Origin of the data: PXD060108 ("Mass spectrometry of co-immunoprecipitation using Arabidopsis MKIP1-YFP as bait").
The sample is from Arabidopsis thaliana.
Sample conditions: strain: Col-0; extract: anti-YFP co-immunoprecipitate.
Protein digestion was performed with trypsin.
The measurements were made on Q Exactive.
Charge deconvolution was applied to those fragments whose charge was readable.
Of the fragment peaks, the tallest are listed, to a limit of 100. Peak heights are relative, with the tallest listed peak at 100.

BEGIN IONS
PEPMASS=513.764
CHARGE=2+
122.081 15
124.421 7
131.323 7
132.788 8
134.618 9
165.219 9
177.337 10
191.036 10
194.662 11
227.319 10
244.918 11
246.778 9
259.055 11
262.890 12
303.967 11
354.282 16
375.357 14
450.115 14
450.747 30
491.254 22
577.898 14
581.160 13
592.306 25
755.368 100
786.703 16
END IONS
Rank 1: ASIYTASTGR (confidence 0.90)
Chemical formula: C43H71N13O16
Theoretical neutral mass: 1025.5142 Da
Bonds covered: 3 of 9
Stretches of unproven order: A1-I3, A6-R10
Fragment assignments: {"y7+": 755.368, "y6+": 592.306, "y5+": 491.254}